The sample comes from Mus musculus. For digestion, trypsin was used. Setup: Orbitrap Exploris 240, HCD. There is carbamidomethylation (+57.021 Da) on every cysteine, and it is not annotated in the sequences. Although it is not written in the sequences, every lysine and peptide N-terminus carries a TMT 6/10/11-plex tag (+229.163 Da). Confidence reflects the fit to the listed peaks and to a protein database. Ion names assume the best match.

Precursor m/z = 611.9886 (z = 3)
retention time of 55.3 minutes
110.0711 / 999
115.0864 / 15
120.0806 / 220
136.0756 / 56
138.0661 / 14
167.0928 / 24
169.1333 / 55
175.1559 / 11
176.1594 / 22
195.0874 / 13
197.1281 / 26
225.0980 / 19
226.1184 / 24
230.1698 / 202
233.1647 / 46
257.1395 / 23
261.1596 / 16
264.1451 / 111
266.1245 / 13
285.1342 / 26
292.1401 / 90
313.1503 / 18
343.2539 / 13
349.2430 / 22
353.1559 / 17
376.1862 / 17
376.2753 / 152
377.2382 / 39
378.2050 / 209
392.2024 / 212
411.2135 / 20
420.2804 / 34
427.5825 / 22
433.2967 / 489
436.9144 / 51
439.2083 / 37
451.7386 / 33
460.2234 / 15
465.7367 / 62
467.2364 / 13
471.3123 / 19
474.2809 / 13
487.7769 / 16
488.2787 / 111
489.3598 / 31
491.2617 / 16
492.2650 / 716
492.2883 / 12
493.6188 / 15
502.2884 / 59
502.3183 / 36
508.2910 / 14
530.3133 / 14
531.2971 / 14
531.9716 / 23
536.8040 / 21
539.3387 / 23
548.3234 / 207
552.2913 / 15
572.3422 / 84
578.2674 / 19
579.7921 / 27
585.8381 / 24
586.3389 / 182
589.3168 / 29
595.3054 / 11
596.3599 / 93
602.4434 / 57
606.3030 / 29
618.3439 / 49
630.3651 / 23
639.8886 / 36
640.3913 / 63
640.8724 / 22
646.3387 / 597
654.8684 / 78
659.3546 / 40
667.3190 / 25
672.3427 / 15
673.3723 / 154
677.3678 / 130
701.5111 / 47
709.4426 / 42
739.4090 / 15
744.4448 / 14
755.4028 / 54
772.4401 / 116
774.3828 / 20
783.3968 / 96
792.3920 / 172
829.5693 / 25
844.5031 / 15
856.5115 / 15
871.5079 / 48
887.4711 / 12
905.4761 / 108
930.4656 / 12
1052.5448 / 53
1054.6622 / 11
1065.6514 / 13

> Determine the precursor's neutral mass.
1832.944 Da, where the mass equals 3 times (m/z − 1.00728).

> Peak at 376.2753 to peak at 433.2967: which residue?
The gap amounts to 57.0214; the matching residue is glycine (G) at residue mass 57.0215.

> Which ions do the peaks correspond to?
110.0711 = imm(H) | 120.0806 = imm(F) | 167.0928 = GH-CO internal | 195.0874 = GH internal | 230.1698 = whole tag | 233.1647 = FL-CO internal | 257.1395 = HF-CO internal | 261.1596 = FL internal | 285.1342 = HF internal | 292.1401 = PGH internal | 349.2430 = a1+ | 376.1862 = FLD internal | 376.2753 = y1+ | 377.2382 = b1+ | 392.2024 = b5++ | 433.2967 = y2+ | 439.2083 = PGHF internal | 465.7367 = b6++ | 492.2650 = b2+ | 530.3133 = y3-NH3+ | 552.2913 = PGHFL internal | 579.7921 = b8++ | 589.3168 = b3+ | 618.3439 = a4+ | 646.3387 = b4+ | 659.3546 = y4-NH3+ | 667.3190 = PGHFLD internal | 755.4028 = a5+ | 774.3828 = y5-NH3+ | 783.3968 = b5+ | 887.4711 = y6-NH3+ | 930.4656 = b6+

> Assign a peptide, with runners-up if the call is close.
FDPGHFLDENGK
Posterior probability: 0.99
Further peaks fit a co-eluting peptide: LQSDVVVPVPQSHQVLIK, 4+, precursor 611.87. Ions: 471.3123 = b2+ | 489.3598 = y2+ | 602.4434 = y3+ | 673.3723 = b4+ | 701.5111 = y4+ | 772.4401 = b5+ | 829.5693 = y5+ | 871.5079 = b6+